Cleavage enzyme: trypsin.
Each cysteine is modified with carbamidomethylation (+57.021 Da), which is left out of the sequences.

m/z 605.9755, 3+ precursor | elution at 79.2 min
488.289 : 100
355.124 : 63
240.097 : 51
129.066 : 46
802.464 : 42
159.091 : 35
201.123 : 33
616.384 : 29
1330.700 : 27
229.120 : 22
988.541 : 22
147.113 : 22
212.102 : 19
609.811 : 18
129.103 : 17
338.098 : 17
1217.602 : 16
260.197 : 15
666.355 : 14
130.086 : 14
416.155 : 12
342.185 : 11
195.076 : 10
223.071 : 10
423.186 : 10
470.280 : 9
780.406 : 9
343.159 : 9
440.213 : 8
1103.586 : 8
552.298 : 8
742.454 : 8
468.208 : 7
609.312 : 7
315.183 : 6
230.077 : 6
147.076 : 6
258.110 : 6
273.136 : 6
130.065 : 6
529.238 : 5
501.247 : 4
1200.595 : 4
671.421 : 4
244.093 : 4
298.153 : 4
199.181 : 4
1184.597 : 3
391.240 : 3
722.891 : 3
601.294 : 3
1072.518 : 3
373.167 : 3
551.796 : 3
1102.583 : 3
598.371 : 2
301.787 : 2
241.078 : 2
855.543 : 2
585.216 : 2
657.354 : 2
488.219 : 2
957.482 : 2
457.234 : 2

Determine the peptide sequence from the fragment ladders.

Neutral precursor mass: 1814.905 Da, from m/z 605.9755 at charge 3+.

With water plus a proton (19.018) as the starting point, the y ladder from the C-terminus reads:
y1 147.113: +128.095 = K
y2 260.197: +113.084 = L/I
y3 391.240: +131.043 = M
y4 488.289: +97.049 = P
y5 616.384: +128.095 = K
y6 802.464: +186.080 = W
y7 988.541: +186.077 = W
y8 1102.583: +114.042 = N
y9 1217.602: +115.019 = D
y10 1330.700: +113.098 = L/I
Spacing between the final y ion and MH+: 485.21 = a gap, not read here

Putting the steps together: {485.21}LDNWWKPMLK. This is not a full sequence. Mass does not tell L from I, so L stands for either.

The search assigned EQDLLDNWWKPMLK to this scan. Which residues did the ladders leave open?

- EQDL: calculated 485.212, observed 485.21
Calculated mass 1814.903 Da; observed 1814.905 Da.

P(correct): 0.99
Peaks accounted for: 488.289: y4, 355.124: b3-18, 240.097: b2-18, 802.464: y6, 159.091: Imm-W, 201.123: internal DL-28, 616.384: y5, 1330.700: y10, 229.120: internal DL, 988.541: y7, 147.113: y1, 129.103: y1-18, 1217.602: y9, 260.197: y2, 130.086: y1-17, 416.155: internal DNW, 342.185: internal PML, 470.280: y4-18, 343.159: internal LDN, 468.208: b4-18, 609.312: y9^2, 315.183: internal WK, 230.077: internal DN, 258.110: b2, 529.238: internal LDNW, 1200.595: y9-17, 391.240: y3, 373.167: internal WW, 551.796: y8^2, 1102.583: y8, 241.078: b2-17
Apparently also in the isolation window: DAGLIAGLNVLR, charge 2, m/z 606.36; its peaks: 244.093: b3, 671.421: y6, 742.454: y7, 855.543: y8